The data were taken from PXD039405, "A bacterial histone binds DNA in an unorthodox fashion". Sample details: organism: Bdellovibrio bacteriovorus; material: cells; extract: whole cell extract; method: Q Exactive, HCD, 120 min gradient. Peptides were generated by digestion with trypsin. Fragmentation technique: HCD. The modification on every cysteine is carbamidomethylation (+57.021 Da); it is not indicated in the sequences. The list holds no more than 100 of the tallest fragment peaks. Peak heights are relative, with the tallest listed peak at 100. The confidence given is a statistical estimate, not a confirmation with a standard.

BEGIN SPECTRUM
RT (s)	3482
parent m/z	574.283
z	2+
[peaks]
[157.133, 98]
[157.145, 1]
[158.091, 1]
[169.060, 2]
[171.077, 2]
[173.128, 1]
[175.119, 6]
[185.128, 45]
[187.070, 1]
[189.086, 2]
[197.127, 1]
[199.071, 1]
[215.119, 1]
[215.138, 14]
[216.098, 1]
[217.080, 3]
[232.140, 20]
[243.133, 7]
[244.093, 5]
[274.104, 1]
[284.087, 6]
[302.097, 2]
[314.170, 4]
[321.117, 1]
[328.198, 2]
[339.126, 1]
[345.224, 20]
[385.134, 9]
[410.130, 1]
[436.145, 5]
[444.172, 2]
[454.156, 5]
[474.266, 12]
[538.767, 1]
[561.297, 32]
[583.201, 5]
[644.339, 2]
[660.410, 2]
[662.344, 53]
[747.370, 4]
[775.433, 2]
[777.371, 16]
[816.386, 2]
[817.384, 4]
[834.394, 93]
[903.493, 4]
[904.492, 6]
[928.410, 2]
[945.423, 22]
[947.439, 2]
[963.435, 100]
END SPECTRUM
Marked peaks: y1 +R at 175.119, y2 +G at 232.140, y3 +I at 345.224, y4 +E at 474.266, y5 +S at 561.297, y6 +T at 662.344, y7 +D at 777.371, y8 +G at 834.394, y9 +E at 963.435, y10^2+ +L at 538.767, b2 +AL at 185.128, b3 +E at 314.170, y1-NH3 at 158.091, y3-NH3 at 328.198, y6-H2O at 644.339, y8-H2O at 816.386, y9-H2O at 945.423, a2 at 157.133, EG-H2O internal at 169.060, TS-H2O internal at 171.077, EG internal at 187.070, TS internal at 189.086, DT-H2O internal at 199.071, LE-CO internal at 215.138, DT internal at 217.080, LE internal at 243.133, GDT internal at 274.104, EGD-H2O internal at 284.087, EGD internal at 302.097
Match: ALEGDTSEIGR - confident, 99%
Modified residues: none | Elemental formula: C46H78N14O20 | Theoretical neutral mass: 1146.5517 Da | Explained intensity: 90% | Source protein: Elongation factor Tu (tuf, Q6MJ00) | Residues: 178-188